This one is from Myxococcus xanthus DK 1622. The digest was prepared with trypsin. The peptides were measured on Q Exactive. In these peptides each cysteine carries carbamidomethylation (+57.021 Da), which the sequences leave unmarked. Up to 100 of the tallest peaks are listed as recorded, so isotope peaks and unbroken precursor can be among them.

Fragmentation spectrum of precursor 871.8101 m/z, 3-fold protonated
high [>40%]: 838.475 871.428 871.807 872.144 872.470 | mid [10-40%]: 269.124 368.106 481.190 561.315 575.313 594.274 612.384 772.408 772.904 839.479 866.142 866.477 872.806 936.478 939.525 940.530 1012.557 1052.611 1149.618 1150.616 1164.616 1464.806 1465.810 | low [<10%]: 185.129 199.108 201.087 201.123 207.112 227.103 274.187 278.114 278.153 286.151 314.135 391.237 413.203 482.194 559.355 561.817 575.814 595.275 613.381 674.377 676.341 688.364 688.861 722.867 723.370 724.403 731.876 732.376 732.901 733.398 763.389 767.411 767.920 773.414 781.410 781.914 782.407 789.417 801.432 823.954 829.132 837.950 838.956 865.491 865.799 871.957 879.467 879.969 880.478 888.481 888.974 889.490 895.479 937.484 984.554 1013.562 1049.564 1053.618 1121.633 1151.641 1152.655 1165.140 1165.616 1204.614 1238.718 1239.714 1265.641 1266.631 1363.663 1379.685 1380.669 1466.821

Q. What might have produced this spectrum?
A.
1) ERPVVGVQFHPESVLTPEGPALVR (confident)

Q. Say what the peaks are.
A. precursor 3+ iso1 at 872.144, precursor 3+ at 871.807, y8 at 838.475, y14 at 1464.806, b10 at 1149.618, y9 at 939.525, y14 iso1 at 1465.810, b9 at 1012.557, y10 at 1052.611, b10 2+ at 575.313, b10 iso1 at 1150.616, precursor-NH3 3+ iso1 at 866.477, y8 iso1 at 839.479, b14-NH3 2+ at 772.904, precursor-NH3 3+ at 866.142, b2-NH3 at 269.124, y9 iso1 at 940.530, y6 at 612.384, b14-H2O 2+ at 772.408, y10 iso1 at 1053.618, b10 2+ iso1 at 575.814, b16-H2O 2+ at 879.467, b16-H2O 2+ iso1 at 879.969, b8 at 865.491, b12 2+ at 688.364, b9 iso1 at 1013.562, b15 2+ at 837.950, y12 at 1238.718, b13 2+ at 731.876, b2 at 286.151, y12 iso1 at 1239.714, b16 2+ at 888.481, b13-H2O 2+ at 722.867, y14 2+ at 732.901, b14 2+ at 781.410, PE internal at 227.103, precursor-H2O 3+ at 865.799, y14 iso2 at 1466.821, b12 2+ iso1 at 688.861, b14 2+ iso1 at 781.914, b16-H2O 2+ iso2 at 880.478, b13-H2O 2+ iso1 at 723.370, PESV internal at 413.203, y14 2+ iso1 at 733.398, b13 2+ iso1 at 732.376, TP internal at 199.108, y15 2+ at 801.432, y2 at 274.187, PES internal at 314.135, y7-NH3 at 724.403, AL internal at 185.129

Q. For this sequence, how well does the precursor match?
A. Calculated m/z: 871.8098; error: +0.4 ppm.